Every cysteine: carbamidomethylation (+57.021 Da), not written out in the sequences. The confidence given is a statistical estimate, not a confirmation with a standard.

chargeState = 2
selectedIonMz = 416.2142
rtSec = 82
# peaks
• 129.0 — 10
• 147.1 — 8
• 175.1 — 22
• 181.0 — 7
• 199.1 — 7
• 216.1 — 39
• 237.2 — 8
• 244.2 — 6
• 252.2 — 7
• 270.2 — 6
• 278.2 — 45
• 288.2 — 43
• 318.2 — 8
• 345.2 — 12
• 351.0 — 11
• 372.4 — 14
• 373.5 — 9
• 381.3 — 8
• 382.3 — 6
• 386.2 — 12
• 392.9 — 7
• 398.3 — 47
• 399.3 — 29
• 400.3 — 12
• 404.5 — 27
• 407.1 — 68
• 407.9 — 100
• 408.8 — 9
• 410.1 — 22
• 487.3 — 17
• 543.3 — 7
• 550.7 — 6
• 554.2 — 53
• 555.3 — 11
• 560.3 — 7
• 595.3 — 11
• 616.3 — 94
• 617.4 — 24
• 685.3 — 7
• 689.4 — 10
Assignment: SQETPAAK 90%; or KSQDEPK 10%
PTMs: none | Theoretical neutral mass: 830.4134 Da | Error: +0.5 ppm | Cleavages seen: 5 of 7 | Measured neutral mass: 830.414 Da
Interpreted peaks, assuming the first: y1 (147.1), y4 (386.2), y5 (487.3), y5++ (244.2), y6 (616.3), b2 (216.1), b3 (345.2), b5 (543.3), b7 (685.3), b2-NH3 (199.1), precursor-H2O++ (407.1), y6 iso1 (617.4)

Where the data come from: Sample species: Rattus norvegicus. Recorded for this sample: strain: Brown Norway; material: retina. The enzyme used for digestion was trypsin. Data acquired on LTQ Orbitrap Velos. The fragment scans are low resolution (about ±0.5 m/z).